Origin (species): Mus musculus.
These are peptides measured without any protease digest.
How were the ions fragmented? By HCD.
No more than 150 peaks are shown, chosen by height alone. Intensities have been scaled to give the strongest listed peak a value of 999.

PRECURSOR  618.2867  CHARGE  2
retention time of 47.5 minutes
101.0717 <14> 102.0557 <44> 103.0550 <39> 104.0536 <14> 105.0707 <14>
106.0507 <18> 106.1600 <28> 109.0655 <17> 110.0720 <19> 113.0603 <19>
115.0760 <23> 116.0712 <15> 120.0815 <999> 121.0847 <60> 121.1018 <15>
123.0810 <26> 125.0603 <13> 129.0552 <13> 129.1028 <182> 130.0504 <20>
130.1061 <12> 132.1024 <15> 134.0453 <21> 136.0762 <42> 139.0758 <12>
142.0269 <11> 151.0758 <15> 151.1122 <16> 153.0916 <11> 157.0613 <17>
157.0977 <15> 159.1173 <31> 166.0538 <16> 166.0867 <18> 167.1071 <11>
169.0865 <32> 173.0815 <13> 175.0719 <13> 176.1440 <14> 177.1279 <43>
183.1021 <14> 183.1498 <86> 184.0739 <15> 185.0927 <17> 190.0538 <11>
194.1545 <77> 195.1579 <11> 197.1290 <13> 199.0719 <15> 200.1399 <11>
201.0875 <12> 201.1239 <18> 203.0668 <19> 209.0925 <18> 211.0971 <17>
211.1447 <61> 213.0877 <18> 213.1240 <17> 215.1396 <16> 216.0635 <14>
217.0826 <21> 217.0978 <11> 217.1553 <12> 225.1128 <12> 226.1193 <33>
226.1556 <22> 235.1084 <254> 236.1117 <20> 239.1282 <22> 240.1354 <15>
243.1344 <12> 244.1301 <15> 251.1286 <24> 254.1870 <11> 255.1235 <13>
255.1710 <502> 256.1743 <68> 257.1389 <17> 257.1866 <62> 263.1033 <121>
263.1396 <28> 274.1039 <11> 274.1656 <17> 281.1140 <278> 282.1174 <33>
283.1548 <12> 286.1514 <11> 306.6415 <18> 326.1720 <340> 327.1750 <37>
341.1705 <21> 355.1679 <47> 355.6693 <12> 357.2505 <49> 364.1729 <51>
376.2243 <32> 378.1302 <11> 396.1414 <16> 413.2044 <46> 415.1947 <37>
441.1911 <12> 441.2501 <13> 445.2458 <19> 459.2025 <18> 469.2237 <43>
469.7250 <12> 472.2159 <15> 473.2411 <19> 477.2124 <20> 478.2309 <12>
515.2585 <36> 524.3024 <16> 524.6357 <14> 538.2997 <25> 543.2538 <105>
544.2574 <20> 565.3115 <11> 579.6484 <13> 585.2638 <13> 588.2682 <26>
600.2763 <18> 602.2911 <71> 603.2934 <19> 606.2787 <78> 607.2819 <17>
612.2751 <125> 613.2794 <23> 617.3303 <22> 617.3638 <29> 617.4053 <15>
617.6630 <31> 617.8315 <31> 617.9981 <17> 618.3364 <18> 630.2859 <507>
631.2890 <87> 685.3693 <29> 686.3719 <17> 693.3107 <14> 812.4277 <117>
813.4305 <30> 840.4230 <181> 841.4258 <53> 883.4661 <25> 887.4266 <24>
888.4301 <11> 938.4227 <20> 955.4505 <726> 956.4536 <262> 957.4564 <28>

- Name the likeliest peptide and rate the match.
  REEGASPLDFD
How sure: confident, 99%

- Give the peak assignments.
  134.0453 [y1], 281.1140 [y2], 396.1414 [y3], 606.2787 [y5], 693.3107 [y6], 286.1514 [b2], 415.1947 [b3], 472.2159 [b4], 543.2538 [b5], 630.2859 [b6], 364.1729 [b7++], 840.4230 [b8], 955.4505 [b9], 478.2309 [b9++], 263.1033 [y2-H2O], 378.1302 [y3-H2O], 588.2682 [y5-H2O], 612.2751 [b6-H2O], 306.6415 [b6-H2O++], 355.1679 [b7-H2O++], 938.4227 [b9-NH3], 469.2237 [b9-H2O++], 515.2585 [a5], 602.2911 [a6], 812.4277 [a8], 157.0977 [int. SP-CO], 183.1498 [int. PL-CO], 185.0927 [int. SP], 211.1447 [int. PL], 326.1720 [int. PLD], 413.2044 [int. SPLD], 473.2411 [int. PLDF], 102.0557 [Imm-E], 120.0815 [Imm-F], 121.0847 [Imm-F isotope], 282.1174 [y2 isotope], 327.1750 [int. PLD isotope], 355.6693 [b7-H2O++ isotope], 469.7250 [b9-H2O++ isotope], 544.2574 [b5 isotope], 603.2934 [a6 isotope], 607.2819 [y5 isotope], 613.2794 [b6-H2O isotope], 631.2890 [b6 isotope], 813.4305 [a8 isotope], 841.4258 [b8 isotope], 956.4536 [b9 isotope], 957.4564 [b9 2nd isotope]